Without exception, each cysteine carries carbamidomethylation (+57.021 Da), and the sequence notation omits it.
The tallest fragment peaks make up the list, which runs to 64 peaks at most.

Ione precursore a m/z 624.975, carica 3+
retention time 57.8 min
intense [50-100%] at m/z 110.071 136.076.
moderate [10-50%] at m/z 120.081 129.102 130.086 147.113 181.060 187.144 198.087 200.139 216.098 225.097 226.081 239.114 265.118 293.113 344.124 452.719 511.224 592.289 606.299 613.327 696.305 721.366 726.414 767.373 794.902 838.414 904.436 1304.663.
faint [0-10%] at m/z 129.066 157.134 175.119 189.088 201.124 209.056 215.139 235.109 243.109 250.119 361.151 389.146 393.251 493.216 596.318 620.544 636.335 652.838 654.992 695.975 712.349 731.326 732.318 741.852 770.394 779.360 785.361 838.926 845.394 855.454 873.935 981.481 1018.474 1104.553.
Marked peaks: y1 (147.11) | y1-H2O (129.10) | y1-NH3 (130.09) | b6 (726.41) | b5 (613.33) | b7 (855.45) | y8 (1018.47) | a2 (201.12)
Sequence: DIRDLLEEDELQEQK [highly likely]
Modified residues: none
Elemental formula: C78H129N21O32
Calculated mass: 1871.9113 Da
Bonds covered: 4 of 14
Species: Mus musculus
Precursor neutral mass: 1871.903 Da
Order taken from the database: D1-L5, E8-Q14

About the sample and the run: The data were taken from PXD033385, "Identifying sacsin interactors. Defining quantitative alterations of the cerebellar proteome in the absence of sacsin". Organisms in this study: Homo sapiens and Mus musculus. Sample details: strain: C57BL/6; material: cerebellum; genotype: wild type; extract: whole tissue lysate (8 M urea); method: Orbitrap Exploris 480. Protease for the digest: trypsin. The spectra were recorded with HCD fragmentation.